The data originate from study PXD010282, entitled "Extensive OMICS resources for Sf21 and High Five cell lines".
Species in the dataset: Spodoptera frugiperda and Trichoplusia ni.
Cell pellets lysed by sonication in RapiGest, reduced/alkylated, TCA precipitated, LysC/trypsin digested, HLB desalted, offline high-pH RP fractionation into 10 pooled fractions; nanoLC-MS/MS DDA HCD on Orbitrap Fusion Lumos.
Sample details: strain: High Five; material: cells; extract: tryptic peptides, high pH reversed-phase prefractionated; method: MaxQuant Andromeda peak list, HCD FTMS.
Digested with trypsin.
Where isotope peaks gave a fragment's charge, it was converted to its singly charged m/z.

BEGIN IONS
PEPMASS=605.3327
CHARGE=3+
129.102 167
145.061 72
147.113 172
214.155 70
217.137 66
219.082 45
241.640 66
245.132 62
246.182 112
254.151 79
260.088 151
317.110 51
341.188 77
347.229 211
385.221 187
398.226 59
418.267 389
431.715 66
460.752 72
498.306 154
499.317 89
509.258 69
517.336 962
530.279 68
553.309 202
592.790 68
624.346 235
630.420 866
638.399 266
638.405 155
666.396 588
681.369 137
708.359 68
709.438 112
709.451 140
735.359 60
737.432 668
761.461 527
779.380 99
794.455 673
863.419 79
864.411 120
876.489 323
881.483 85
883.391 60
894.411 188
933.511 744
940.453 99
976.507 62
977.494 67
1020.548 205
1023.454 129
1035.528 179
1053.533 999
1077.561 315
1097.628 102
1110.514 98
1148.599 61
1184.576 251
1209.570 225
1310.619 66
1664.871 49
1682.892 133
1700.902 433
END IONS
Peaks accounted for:
- 147.11: y1
- 246.18: y2
- 347.23: y3
- 418.27: y4
- 517.34: y5
- 630.42: y6
- 761.46: y7
- 876.49: y8
- 933.51: y9
- 1020.55: y10
- 1077.56: y11
- 1148.60: y12
- 1700.90: y17
- 385.22: b3
- 498.31: b4
- 666.40: b6
- 737.43: b7
- 794.46: b8
- 881.48: b9
- 1053.53: b11
- 1184.58: b12
- 592.79: b12++
- 129.10: y1-H2O
- 530.28: y11-H2O++
- 1682.89: y17-H2O
- 460.75: b10-H2O++
- 1035.53: b11-H2O
- 638.40: a6
- 709.44: a7
- 145.06: int GS
- 217.14: int MI-CO
- 245.13: int MI
- 260.09: int SGD
- 317.11: int GSGD
Ranking: {"LN[+0.9840]RLPAAGSGDMIVATVK": "90%"}
Formula: C78H136N22O25S; Mass error: -0.3 ppm; Share of listed intensity explained: 77%; Bond coverage: 15 of 17; From protein: Large ribosomal subunit protein uL14 (LOC118279949, Q962Y9); Protein positions: 49-66; Species: Spodoptera frugiperda; Observed mass: 1812.976 Da; Residues whose order the peaks leave open: N2-R3, P5-A6